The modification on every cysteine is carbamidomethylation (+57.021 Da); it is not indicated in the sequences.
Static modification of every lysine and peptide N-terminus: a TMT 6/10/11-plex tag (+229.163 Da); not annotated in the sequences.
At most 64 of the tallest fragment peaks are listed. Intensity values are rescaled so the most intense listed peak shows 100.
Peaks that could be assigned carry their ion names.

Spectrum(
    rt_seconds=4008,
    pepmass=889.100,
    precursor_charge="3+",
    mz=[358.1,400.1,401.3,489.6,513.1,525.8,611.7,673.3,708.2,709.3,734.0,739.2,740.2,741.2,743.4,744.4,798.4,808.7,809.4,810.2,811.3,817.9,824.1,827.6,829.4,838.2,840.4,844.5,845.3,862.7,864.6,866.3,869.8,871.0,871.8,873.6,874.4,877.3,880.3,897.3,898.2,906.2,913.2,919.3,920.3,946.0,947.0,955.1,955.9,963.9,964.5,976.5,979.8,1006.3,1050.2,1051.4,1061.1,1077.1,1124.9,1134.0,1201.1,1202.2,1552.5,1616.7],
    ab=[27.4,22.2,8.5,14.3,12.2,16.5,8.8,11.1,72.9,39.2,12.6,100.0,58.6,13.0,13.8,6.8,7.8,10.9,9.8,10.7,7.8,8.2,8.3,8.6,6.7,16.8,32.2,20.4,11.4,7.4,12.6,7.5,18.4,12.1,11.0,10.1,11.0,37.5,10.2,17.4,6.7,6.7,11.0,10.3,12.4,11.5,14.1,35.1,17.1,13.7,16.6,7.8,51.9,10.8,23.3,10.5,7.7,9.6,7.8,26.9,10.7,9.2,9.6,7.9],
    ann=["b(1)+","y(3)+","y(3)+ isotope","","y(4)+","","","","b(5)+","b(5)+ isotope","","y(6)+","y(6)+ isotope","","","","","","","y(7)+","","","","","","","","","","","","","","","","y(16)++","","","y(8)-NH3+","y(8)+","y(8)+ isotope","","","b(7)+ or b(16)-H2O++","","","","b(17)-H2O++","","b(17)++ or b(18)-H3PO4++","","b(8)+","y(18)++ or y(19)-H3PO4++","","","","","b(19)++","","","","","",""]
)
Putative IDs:
  QPPGVPNGPSS[Phospho]PTNESAPELPQR - fair
  QPPGVPNGPS[Phospho]SPTNESAPELPQR - speculative
  QPPGVPNGPSSPT[Phospho]NESAPELPQR - speculative
The doubt is over which residue is modified.
Protein match: WAS/WASL-interacting protein family member 2 (Wipf2, Q6PEV3)
Location: 257-279
Organism: Mus musculus
Neutral mass: 2664.278 Da

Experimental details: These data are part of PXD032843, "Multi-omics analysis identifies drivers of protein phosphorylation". Species sampled: Mus musculus. Sample conditions: strain: Collaborative Cross strains (mixed in multiplex); material: liver; treatment: fasted 6 hours; extract: Fe-NTA phosphopeptide enrichment; multiplexed samples: male and female mice of 58 Collaborative Cross strains plus pooled reference. enzyme=trypsin. The peptide ions were fragmented by CID. Fragments were measured at unit resolution, so match them within 0.5 m/z.